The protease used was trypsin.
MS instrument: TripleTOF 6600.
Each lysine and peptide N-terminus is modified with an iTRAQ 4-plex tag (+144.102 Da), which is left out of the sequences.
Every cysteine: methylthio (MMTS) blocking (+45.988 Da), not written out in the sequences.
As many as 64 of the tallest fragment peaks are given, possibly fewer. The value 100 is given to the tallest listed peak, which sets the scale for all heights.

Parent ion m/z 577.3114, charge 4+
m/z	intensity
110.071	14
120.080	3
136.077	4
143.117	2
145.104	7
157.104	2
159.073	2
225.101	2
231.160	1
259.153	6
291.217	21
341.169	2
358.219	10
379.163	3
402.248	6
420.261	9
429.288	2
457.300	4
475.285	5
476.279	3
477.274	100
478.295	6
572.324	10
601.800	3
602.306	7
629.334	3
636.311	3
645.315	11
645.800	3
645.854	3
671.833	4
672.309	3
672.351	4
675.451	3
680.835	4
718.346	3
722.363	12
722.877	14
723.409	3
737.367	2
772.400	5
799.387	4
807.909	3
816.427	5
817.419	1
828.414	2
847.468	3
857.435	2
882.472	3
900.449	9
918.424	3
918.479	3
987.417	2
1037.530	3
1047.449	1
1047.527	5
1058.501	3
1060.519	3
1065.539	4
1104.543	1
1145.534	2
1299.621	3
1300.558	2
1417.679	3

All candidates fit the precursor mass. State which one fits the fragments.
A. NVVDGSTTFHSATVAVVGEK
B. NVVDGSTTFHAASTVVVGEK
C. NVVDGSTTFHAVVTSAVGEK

A, namely NVVDGSTTFHSATVAVVGEK. Matched b and y ions per candidate: 14 for A, 12 for B and 11 for C.

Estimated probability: 0.99
Labelled peaks: {"291.217": "y1 +K", "420.261": "y2 +E", "477.274": "y3 +G", "259.153": "b1 +N", "358.219": "b2 +V", "572.324": "b4 +VD", "629.334": "b5 +G", "817.419": "b7 +ST", "918.479": "b8 +T", "1065.539": "b9 +F", "601.800": "b10++ +H", "645.315": "b11++ +S", "680.835": "b12++ +A", "816.427": "b15++ +TVA", "402.248": "y2-H2O", "900.449": "b8-H2O", "1047.527": "b9-H2O", "636.311": "b11-H2O++", "671.833": "b12-H2O++", "672.309": "b12-NH3++", "722.363": "b13-H2O++", "807.909": "b15-NH3++", "857.435": "b16-NH3++", "231.160": "a1", "429.288": "a3", "110.071": "imm H", "120.080": "imm F"}